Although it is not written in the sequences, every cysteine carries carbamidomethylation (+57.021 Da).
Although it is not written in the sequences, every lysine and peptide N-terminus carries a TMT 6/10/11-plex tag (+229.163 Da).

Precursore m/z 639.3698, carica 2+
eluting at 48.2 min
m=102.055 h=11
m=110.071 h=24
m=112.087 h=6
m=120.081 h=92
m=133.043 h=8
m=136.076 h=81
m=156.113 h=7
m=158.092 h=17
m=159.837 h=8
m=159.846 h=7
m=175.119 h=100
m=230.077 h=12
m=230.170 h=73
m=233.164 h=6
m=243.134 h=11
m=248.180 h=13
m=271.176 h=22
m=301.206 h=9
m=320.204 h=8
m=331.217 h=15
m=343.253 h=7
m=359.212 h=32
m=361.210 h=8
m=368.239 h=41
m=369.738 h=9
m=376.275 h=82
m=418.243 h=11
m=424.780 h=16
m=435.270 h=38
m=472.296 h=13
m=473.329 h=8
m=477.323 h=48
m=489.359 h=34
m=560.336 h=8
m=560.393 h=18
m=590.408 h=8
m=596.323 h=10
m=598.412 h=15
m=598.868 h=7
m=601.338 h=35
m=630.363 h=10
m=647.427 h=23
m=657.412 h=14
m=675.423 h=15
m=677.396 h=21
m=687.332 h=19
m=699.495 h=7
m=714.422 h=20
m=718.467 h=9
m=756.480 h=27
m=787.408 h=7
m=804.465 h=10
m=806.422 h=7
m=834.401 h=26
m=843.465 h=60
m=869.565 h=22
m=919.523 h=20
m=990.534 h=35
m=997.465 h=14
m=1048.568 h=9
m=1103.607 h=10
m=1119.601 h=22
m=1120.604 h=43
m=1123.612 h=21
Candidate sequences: {"EIELEFLR": 0.99}
Theoretical neutral mass: 1276.7230 Da; Mass error: +1.6 ppm; Intensity explained: 44%; Bond coverage: 7 of 7; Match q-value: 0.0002; Precursor neutral mass: 1276.725 Da
Annotated peaks: immonium E (102.055), immonium R-NH3 (112.087), immonium F (120.081), y1-NH3+ (158.092), y1+ (175.119), cleaved tag (230.170), y2-NH3+ (271.176), a1+ (331.217), b1+ (359.212), y3-NH3+ (418.243), y3+ (435.270), b2+ (472.296), b3+ (601.338), precursor-H2O++ (630.363), y5+ (677.396), b4+ (714.422), b5+ (843.465), y7+ (919.523), b6+ (990.534), b7+ (1103.607)
Probably mixed in: APECFYIEDALK (3+), giving y1+ (376.275), y2+ (489.359), y3+ (560.393), y4+ (675.423), b4+ (687.332), y5+ (804.465), b5+ (834.401), b6+ (997.465)

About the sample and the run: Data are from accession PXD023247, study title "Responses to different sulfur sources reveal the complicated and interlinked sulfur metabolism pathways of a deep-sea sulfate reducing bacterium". Taxonomy: Oceanidesulfovibrio marinus. Sample details: run type: fraction series; strain: CS1; material: cells. Protease: trypsin. Note that the data were acquired on Q Exactive Plus with HCD fragmentation.